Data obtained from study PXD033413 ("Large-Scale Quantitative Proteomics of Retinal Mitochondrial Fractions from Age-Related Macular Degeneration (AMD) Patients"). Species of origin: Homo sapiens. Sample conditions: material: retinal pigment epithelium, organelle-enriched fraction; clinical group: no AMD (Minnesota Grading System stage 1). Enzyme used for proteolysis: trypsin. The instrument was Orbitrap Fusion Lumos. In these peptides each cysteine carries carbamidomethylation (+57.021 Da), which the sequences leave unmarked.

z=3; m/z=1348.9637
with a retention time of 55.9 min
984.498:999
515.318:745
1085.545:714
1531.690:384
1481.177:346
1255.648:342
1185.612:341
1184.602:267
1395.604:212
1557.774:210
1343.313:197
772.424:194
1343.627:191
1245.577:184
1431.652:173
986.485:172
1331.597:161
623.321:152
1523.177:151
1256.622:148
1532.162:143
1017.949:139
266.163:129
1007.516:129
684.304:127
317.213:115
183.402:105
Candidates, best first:
#1 KHEEVSQFKEEGDASEDSPLSSASSQAVTPDEQPTLGK - 0.90
Formula: C169H266N46O69; Monoisotopic mass: 4043.8720 Da; Precursor mass error: -0.7 ppm; Share of listed intensity explained: 67%; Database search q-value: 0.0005; Precursor neutral mass: 4043.869 Da
Ion assignments:
984.498:999 y9+
515.318:745 y5+
1085.545:714 y10+
1531.690:384 unassigned
1481.177:346 unassigned
1255.648:342 y12+
1185.612:341 y11+ iso1
1184.602:267 y11+
1395.604:212 b26++
1557.774:210 y15+
1343.313:197 prec-NH3+++
772.424:194 y7+
1343.627:191 unassigned
1245.577:184 unassigned
1431.652:173 unassigned
986.485:172 unassigned
1331.597:161 b25++
623.321:152 b5+
1523.177:151 unassigned
1256.622:148 unassigned
1532.162:143 unassigned
1017.949:139 unassigned
266.163:129 b2+
1007.516:129 unassigned
684.304:127 unassigned
317.213:115 y3+
183.402:105 unassigned